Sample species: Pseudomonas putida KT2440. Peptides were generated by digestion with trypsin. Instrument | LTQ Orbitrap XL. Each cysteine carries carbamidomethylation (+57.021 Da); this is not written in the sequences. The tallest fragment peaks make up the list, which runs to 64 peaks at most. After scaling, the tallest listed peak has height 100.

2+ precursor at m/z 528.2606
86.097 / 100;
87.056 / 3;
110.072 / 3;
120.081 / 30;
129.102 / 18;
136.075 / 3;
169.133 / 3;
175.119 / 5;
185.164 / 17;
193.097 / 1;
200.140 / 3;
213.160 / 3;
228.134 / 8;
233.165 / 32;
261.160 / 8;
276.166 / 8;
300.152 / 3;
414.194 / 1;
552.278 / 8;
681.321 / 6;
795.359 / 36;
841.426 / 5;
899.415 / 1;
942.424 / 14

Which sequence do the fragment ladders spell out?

Precursor record: m/z 528.2606 | charge 2+ | neutral mass 1054.507 Da.

y ions, from the C-terminus, starting at water plus a proton (19.018):
y1 175.119: +156.101 = R
y2 276.166: +101.047 = T
y4 552.278: +276.112 = possibly E + F (order not shown)
y5 681.321: +129.043 = E
y6 795.359: +114.038 = N
y7 942.424: +147.065 = F
Step from the last y ion to MH+: 113.09 = L/I

What the steps support is LFNE<gap 276.112>TR; they leave the rest open. L = Leu or Ile.

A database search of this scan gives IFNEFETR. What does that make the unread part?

276.112: FE, 276.111 by calculation
The peptide's calculated mass is 1054.508 Da.

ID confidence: 0.99
Matched peaks: immonium L/I at 86.097, y(6) at 795.359, a(2) at 233.165, immonium F at 120.081, y(7) at 942.424, b(2) at 261.160, y(4) at 552.278, y(2) at 276.166, y(5) at 681.321, y(1) at 175.119, immonium N at 87.056